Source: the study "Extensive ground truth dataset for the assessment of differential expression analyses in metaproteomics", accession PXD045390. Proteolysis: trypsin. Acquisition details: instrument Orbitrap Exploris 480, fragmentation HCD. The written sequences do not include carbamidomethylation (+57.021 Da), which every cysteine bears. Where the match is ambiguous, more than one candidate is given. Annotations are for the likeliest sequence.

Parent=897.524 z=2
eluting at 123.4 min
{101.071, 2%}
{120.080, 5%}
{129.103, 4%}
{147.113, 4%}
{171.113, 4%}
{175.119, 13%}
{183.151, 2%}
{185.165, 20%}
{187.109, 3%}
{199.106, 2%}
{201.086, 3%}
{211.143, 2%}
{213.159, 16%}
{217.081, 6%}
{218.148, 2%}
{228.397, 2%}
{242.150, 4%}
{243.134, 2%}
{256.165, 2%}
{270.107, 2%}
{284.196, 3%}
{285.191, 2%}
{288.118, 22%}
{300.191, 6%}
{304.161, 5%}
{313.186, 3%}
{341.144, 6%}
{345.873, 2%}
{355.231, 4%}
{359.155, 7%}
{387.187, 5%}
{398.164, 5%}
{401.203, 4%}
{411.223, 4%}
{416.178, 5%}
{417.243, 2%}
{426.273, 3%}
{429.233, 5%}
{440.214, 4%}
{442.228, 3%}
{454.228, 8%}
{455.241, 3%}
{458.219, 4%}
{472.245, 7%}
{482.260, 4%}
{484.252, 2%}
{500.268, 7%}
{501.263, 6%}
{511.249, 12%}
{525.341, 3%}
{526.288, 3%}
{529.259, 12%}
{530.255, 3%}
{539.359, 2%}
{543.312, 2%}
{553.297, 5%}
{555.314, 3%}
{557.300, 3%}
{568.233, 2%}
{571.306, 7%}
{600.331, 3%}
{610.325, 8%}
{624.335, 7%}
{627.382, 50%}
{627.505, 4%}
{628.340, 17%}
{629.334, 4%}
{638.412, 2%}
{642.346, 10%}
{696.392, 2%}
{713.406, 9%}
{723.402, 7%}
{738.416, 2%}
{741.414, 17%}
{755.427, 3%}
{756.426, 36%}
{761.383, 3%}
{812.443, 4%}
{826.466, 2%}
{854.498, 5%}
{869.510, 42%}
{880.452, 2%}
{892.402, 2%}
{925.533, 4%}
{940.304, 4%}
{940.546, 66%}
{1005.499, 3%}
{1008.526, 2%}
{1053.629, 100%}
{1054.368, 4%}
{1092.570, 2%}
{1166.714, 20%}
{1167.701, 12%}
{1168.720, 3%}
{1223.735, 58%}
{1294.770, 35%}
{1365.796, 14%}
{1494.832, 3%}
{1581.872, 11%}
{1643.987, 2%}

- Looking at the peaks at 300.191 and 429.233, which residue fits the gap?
  The difference is 129.042, which corresponds to glutamate (E), residue mass 129.043.

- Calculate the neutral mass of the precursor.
  1793.033 Da; that is (m/z − 1.00728) times 2.

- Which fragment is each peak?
  175.119 = y1 +R; 304.161 = y2 +E; 417.243 = y3 +L; 627.382 = y5 +PL; 756.426 = y6 +E; 869.510 = y7 +L; 940.546 = y8 +A; 1053.629 = y9 +L; 1166.714 = y10 +I; 1223.735 = y11 +G; 1294.770 = y12 +A; 1365.796 = y13 +A; 1581.872 = y15 +SE; 213.159 = b2 +LV; 300.191 = b3 +S; 429.233 = b4 +E; 500.268 = b5 +A; 571.306 = b6 +A; 741.414 = b8 +GI; 854.498 = b9 +L; 925.533 = b10 +A; 738.416 = y6-H2O; 411.223 = b4-H2O; 482.260 = b5-H2O; 553.297 = b6-H2O; 610.325 = b7-H2O; 723.402 = b8-H2O; 185.165 = a2; 543.312 = a6; 171.113 = int GI; 183.151 = int PL-CO; 187.109 = int VS; 201.086 = int EA; 211.143 = int PL; 217.081 = int SE; 242.150 = int AGI; 243.134 = int LE; 270.107 = int SEA-H2O; 284.196 = int GIL; 288.118 = int SEA; 313.186 = int AAGI; 355.231 = int AGIL; 359.155 = int SEAA; 387.187 = int VSEA

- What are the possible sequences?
    LVSEAAGILALEPLLER (prob. 0.99)

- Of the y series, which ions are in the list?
  y1, y2, y3, y5, y6, y7, y8, y9, y10, y11, y12, y13 and y15.

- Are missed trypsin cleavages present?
  No missed cleavages.